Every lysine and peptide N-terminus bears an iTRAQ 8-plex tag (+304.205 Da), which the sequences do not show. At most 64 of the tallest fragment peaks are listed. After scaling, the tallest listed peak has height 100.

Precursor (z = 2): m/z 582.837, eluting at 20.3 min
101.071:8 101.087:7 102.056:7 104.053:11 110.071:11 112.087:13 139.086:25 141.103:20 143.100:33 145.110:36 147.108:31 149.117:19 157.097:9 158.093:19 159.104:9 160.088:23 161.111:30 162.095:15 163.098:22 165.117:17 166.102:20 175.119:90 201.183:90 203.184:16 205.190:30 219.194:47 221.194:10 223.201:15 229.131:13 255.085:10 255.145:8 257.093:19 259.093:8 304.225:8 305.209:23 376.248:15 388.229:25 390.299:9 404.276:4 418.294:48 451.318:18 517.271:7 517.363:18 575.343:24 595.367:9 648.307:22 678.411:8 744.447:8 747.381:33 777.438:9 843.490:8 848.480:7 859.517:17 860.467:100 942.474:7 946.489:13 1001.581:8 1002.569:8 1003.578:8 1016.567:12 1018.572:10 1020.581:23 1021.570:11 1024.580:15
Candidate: LVMEAAAR (near certain, 99%)
Modified residues: only the fixed ones; Theoretical neutral mass: 1163.6639 Da; Share of listed intensity explained: 28%; Protein: Aldehyde dehydrogenase (A0A3Q1EIU8); Location: 195-202; Observed mass: 1163.659 Da; Order not fixed by the main ion series: none
Marked peaks:
101.071 8 ?
101.087 7 ?
102.056 7 Imm-E
104.053 11 Imm-M
110.071 11 ?
112.087 13 Imm-R-17
139.086 25 ?
141.103 20 ?
143.100 33 ?
145.110 36 ?
147.108 31 ?
149.117 19 ?
157.097 9 ?
158.093 19 y1-17
159.104 9 ?
160.088 23 ?
161.111 30 ?
162.095 15 ?
163.098 22 ?
165.117 17 ?
166.102 20 ?
175.119 90 y1
201.183 90 ?
203.184 16 ?
205.190 30 ?
219.194 47 ?
221.194 10 ?
223.201 15 ?
229.131 13 y2-17
255.085 10 ?
255.145 8 ?
257.093 19 ?
259.093 8 ?
304.225 8 ?
305.209 23 tag ion
376.248 15 ?
388.229 25 y4
390.299 9 a1
404.276 4 ?
418.294 48 b1
451.318 18 ?
517.271 7 y5
517.363 18 b2
575.343 24 ?
595.367 9 ?
648.307 22 y6
678.411 8 ?
744.447 8 ?
747.381 33 y7
777.438 9 b4
843.490 8 ?
848.480 7 b5
859.517 17 ?
860.467 100 ?
942.474 7 ?
946.489 13 ?
1001.581 8 ?
1002.569 8 ?
1003.578 8 ?
1016.567 12 ?
1018.572 10 ?
1020.581 23 ?
1021.570 11 ?
1024.580 15 ?

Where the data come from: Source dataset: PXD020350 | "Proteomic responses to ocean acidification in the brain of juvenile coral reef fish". Organism: Acanthochromis polyacanthus. Sample conditions: material: whole brain; time: juvenile, 5 weeks old; extract: protein, tryptic peptides, SCX fractionated; mixed channels: control and elevated CO2 (short-term, long-term, inter-generational) for sensitive and tolerant parental phenotypes. The peptides come from proteins digested with trypsin. Run on Q Exactive HF.